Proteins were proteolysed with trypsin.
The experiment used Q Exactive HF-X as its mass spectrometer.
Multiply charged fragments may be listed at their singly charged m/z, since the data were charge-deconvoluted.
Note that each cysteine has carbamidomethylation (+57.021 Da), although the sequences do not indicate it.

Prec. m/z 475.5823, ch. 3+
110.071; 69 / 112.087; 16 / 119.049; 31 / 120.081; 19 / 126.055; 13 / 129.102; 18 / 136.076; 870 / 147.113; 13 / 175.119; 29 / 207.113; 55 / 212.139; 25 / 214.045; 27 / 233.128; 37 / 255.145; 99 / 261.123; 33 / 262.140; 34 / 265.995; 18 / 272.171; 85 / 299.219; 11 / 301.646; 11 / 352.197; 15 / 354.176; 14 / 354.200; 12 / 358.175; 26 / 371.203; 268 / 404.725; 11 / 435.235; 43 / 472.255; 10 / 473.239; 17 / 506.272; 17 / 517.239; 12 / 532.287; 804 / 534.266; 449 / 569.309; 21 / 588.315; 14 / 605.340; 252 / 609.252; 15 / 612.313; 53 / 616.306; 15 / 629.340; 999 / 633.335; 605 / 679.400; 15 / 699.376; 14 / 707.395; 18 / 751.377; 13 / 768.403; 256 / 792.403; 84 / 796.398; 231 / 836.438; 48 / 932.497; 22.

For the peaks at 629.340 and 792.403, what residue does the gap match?
Here the gap is 163.063, a match for tyrosine (Y) with its residue mass of 163.063.

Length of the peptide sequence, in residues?
Residues: 11.

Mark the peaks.
175.119 y1 +R, 272.171 y2 +P, 435.235 y3 +Y, 532.287 y4 +P, 629.340 y5 +P, 792.403 y6 +Y, 371.203 b3 +RVD, 534.266 b4 +Y, 633.335 b5 +V, 796.398 b6 +Y, 255.145 y2-NH3, 612.313 y5-NH3, 120.081 b2-NH3++, 354.176 b3-NH3, 517.239 b4-NH3, 616.306 b5-NH3, 506.272 a4, 605.340 a5, 768.403 a6, 233.128 int(YP-CO), 261.123 int(YP), 358.175 int(YPP), 112.087 Imm-R-NH3, 136.076 Imm-Y

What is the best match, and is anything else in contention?
RVDYVYPPYPR
Posterior probability: 99%
Also possible: none

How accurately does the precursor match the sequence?
Against the calculated m/z of 475.5822, the error is +0.2 ppm.

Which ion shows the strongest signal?
m/z 629.340 corresponds to y5, i.e. the last 5 residues (PPYPR), charge 1+.

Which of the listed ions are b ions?
b3, b4, b5 and b6.